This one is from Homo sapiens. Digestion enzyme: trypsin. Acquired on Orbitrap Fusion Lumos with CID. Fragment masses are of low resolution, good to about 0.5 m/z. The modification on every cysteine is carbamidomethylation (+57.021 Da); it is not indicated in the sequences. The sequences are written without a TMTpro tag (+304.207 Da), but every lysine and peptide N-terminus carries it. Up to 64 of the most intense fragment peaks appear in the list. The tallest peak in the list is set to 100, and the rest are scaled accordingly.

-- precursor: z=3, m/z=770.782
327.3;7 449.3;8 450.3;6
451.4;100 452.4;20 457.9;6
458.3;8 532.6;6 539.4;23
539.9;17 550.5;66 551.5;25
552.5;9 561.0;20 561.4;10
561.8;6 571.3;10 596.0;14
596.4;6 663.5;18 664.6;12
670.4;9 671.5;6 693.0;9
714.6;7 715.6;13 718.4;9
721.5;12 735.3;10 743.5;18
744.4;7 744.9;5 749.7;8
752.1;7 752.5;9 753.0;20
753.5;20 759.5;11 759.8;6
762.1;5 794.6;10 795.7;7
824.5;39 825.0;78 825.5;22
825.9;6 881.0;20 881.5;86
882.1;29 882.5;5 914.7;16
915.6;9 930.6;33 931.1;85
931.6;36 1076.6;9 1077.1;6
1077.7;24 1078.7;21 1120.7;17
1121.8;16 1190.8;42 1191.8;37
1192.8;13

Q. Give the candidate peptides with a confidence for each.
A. LGDQPVYLPTQMLVK
Est. probability: 0.99

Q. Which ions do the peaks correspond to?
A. 451.4 y1 | 550.5 y2 | 1190.8 b8 | 824.5 b12²⁺ | 1191.8 b8 13C | 930.6 b14²⁺ | 551.5 y2 13C | 1077.7 b7 | 539.4 b7²⁺ | 1078.7 b7 13C | 452.4 y1 13C | 561.0 y7²⁺ | 881.0 b13²⁺ | 663.5 y3 | 1120.7 y7 | 914.7 b6 | 596.0 b8²⁺ | 794.6 y4 | 718.4 b4 | 915.6 b6 13C | 457.9 b6²⁺

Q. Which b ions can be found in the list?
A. b4, b6, b7, b8, b12, b13 and b14.